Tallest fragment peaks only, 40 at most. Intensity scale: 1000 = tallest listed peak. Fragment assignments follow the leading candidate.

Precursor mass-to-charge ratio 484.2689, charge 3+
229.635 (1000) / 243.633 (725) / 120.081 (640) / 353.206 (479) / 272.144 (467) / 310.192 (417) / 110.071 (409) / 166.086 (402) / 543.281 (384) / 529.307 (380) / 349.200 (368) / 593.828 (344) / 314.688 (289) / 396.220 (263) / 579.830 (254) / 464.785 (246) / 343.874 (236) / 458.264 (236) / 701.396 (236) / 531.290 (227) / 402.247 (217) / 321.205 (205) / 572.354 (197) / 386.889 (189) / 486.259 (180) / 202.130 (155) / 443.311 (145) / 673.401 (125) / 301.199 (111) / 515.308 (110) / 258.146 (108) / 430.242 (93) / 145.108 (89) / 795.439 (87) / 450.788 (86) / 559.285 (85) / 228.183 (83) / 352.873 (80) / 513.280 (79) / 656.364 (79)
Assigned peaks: H immonium 110.07, F immonium 120.08, cleaved tag 145.11, y_1 166.09, b_1 202.13, b_3^2 243.63, b_4^2 272.14, a_2 321.21, b_2 349.20, int. K(itraq4)E 402.25, int. GIK(itraq4) 443.31, a_3 458.26, b_6^2 464.79, b_3 486.26, int. K(itraq4)EE-18 513.28, b_7^2 529.31, int. K(itraq4)EE 531.29, b_4 543.28, int. GIK(itraq4)E 572.35, b_8^2 593.83, b_5 656.36, y_5 795.44
Sequences that fit:
* (itraq4)-GFHGIK(itraq4)EEVF: very strong
Molecular formula: C63[13C]6H103N15[15N]2O17; Error: -0.8 ppm; Matched intensity: 60%; Cleavages seen: 9 of 9; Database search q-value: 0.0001; Protein's organism: Mus musculus; Specificity: one end was not made by the enzyme

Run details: Source species: Mus musculus. Experimental condition: material: sperm; itraq mix: Cmtm4 knockout and wild type. The digesting enzyme was trypsin. Mass spectrometer: Q Exactive.